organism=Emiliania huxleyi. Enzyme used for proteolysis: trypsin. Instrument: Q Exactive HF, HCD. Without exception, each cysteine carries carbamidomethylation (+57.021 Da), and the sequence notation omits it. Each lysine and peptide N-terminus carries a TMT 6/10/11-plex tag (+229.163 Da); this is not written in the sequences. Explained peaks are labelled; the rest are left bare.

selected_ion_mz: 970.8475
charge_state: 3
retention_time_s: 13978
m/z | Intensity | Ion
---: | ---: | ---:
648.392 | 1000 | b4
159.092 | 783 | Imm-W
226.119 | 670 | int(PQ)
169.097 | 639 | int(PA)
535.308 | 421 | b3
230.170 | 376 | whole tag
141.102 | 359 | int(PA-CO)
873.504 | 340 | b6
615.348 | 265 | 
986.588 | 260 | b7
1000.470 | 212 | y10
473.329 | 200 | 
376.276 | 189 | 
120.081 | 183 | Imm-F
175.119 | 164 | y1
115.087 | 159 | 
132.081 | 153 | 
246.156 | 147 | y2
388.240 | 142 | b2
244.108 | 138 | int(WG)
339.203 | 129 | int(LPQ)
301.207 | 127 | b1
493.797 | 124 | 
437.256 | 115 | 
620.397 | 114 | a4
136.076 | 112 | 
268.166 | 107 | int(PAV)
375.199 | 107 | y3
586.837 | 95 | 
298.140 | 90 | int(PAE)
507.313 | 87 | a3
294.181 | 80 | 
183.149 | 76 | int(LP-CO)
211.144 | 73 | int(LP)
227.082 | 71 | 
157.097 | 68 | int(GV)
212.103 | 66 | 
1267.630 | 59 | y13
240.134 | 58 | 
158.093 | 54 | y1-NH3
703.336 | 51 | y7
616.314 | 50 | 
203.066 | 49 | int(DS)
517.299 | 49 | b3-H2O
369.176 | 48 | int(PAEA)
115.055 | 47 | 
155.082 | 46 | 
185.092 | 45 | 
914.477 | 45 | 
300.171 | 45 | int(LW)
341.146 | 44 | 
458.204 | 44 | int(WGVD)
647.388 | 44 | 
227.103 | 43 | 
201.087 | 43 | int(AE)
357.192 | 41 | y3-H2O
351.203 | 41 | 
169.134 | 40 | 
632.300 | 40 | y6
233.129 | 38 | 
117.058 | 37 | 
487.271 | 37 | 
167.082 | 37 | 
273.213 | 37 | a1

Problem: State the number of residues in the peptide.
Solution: 26 residues.

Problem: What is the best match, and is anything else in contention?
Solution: ASFLPQLWGVDSIPAVPAEAAADEAR
Certainty: secure

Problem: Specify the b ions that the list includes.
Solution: b1, b2, b3, b4, b6 and b7.

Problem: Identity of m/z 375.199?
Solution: m/z 375.199 corresponds to y3, i.e. the last 3 residues (EAR), charge 1+.

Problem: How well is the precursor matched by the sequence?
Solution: The m/z calculates to 970.8448, so the error is +2.8 ppm.

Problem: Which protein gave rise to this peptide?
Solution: PPPDE domain-containing protein (EHUX00137_LOCUS5172, A0A7S3W1W1), residues 98 to 123 (not unique: other genes encoding it, 2).